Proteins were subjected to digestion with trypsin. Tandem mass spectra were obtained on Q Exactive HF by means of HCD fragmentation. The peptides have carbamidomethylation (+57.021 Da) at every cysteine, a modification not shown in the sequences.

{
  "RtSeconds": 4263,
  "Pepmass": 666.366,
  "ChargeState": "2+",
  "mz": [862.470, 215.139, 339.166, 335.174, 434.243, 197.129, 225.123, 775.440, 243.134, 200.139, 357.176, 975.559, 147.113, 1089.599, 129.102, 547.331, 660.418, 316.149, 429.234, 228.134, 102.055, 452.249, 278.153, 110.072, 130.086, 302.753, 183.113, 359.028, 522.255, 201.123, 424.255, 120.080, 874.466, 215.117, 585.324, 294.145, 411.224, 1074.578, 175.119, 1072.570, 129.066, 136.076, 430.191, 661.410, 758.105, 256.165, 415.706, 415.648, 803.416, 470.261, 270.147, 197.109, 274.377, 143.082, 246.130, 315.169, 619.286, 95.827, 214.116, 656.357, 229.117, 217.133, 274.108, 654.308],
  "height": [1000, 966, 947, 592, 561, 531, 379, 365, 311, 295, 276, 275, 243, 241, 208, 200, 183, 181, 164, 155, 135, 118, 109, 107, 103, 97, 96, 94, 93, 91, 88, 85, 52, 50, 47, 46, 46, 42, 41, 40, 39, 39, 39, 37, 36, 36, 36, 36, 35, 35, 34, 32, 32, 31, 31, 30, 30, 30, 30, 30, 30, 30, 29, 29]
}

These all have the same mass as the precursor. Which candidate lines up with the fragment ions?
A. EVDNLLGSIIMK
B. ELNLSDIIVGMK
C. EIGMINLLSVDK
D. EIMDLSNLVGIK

Result: B, ELNLSDIIVGMK. b and y ion matches: 3 for A, 13 for B, 3 for C and 3 for D.

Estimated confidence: 0.99
Peak labels: 102.055 -> a1 | 129.102 -> y1-H2O | 130.086 -> y1-NH3 | 147.113 -> y1 | 183.113 -> int(LS-H2O) | 200.139 -> int(LN-CO) | 201.123 -> int(LS) | 215.139 -> a2 | 225.123 -> b2-H2O | 228.134 -> int(LN) | 229.117 -> int(DI) | 243.134 -> b2 | 278.153 -> y2 | 316.149 -> int(LSD) | 335.174 -> y3 | 339.166 -> b3-H2O | 357.176 -> b3 | 429.234 -> int(LSDI) | 430.191 -> int(NLSD) | 434.243 -> y4 | 452.249 -> b4-H2O | 470.261 -> b4 | 547.331 -> y5 | 654.308 -> b6-H2O | 660.418 -> y6 | 775.440 -> y7 | 862.470 -> y8 | 975.559 -> y9 | 1072.570 -> y10-NH3 | 1089.599 -> y10